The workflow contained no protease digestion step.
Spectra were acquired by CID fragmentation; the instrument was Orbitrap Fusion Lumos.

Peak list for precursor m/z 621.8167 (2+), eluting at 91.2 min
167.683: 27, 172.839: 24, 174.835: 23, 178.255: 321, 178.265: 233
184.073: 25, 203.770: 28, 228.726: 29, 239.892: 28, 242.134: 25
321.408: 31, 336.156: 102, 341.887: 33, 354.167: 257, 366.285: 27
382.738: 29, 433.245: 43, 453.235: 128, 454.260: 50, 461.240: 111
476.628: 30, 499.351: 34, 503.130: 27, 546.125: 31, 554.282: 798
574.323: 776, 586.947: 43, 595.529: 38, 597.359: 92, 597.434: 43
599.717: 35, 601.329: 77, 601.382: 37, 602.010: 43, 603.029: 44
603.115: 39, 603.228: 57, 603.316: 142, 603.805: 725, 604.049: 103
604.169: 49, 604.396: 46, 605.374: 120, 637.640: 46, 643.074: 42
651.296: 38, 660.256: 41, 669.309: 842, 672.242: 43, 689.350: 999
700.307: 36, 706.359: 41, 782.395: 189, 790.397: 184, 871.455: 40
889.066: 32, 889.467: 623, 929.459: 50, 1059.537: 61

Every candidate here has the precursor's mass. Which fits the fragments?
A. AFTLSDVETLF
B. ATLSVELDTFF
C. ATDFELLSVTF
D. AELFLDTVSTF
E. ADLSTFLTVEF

Answer D: AELFLDTVSTF. Matched b and y ions stand at 1 for A, 1 for B, 2 for C, 11 for D and 0 for E.

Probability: 0.99
Interpreted peaks: [(354.167, "y3"), (453.235, "y4"), (554.282, "y5"), (669.309, "y6"), (782.395, "y7"), (929.459, "y8"), (461.240, "b4"), (574.323, "b5"), (689.350, "b6"), (790.397, "b7"), (889.467, "b8"), (336.156, "y3-H2O"), (651.296, "y6-H2O"), (871.455, "b8-H2O"), (1059.537, "b10-H2O"), (433.245, "a4")]